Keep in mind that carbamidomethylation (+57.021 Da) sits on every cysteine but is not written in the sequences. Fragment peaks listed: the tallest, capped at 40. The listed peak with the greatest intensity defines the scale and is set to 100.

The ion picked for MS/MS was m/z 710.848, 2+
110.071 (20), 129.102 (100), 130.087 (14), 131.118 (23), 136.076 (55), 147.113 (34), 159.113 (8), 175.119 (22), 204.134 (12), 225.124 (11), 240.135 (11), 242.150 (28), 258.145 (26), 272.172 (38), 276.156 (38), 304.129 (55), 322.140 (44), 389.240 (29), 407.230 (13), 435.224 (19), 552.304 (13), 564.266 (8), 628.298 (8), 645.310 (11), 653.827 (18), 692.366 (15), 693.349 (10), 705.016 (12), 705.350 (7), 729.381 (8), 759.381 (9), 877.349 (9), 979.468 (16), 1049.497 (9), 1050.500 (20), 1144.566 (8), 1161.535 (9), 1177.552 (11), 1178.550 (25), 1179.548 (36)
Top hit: LQEAGYSTHMVGK (0.99)
Bonds covered: 6 of 12 | Residues the ladder does not order: L1-Q2, G5-Y6, S7-V11
Annotated peaks:
mz,ion
129.102,y(1)-18
136.076,imm. Y
1179.548,y(11)
147.113,y(1)
242.150,b(2)
1050.500,y(10)
110.071,imm. H
979.468,y(9)
130.087,y(1)-17
204.134,y(2)
225.124,b(2)-17
759.381,y(7)
1161.535,y(11)-18

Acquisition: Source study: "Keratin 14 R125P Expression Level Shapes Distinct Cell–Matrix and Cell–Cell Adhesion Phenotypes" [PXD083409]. Sample organism: Homo sapiens. Conditions of this sample: material: integrin adhesion complexes from keratinocytes; time: 72 h culture; extract: DTBP-crosslinked integrin adhesion complex isolation, in-gel trypsin digestion. Cleaved with trypsin. Instrument: Q Exactive HF.